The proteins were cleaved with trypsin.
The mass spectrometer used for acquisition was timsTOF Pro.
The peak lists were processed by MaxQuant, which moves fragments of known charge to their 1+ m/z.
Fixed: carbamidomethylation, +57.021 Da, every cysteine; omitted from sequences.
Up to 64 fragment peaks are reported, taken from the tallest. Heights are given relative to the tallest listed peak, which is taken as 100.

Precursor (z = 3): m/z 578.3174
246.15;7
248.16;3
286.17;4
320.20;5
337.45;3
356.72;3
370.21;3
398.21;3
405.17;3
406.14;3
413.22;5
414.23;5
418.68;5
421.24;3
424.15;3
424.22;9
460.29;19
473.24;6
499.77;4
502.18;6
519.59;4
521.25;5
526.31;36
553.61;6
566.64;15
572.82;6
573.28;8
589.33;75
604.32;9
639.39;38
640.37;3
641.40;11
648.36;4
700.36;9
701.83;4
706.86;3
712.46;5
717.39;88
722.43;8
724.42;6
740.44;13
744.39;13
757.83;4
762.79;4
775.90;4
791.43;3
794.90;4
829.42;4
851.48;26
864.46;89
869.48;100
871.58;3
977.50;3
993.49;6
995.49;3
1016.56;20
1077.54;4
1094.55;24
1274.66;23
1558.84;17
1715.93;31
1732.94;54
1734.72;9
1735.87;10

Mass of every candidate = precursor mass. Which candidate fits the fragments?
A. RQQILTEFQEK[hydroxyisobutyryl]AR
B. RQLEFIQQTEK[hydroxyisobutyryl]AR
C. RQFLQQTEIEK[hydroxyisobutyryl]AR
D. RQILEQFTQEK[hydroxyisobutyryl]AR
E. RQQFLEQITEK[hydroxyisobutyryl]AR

A. How many b and y ions does each candidate match? 17 for A, 5 for B, 5 for C, 8 for D and 6 for E.

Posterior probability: 90%
Matched peaks:
| m/z | ion |
|---|---|
| 869.48 | b7 |
| 864.46 | y6 |
| 717.39 | y5 |
| 589.33 | y4 |
| 1732.94 | precursor |
| 639.39 | b5 |
| 526.31 | b4 |
| 851.48 | b7-H2O |
| 1094.55 | y8 |
| 1016.56 | b8 |
| 460.29 | y3 |
| 1558.84 | b12 |
| 740.44 | b6 |
| 744.39 | b11^2 |
| 604.32 | y9^2 |
| 424.22 | y6-NH3^2 |
| 700.36 | y5-NH3 |
| 722.43 | b6-H2O |
| 993.49 | y7 |
| 572.82 | b9^2 |
| 320.20 | b5^2 |
| 413.22 | b3 |
| 286.17 | y4-H2O^2 |
| 499.77 | b8-H2O^2 |
| 405.17 | int EFQ |
| 370.21 | int QQI |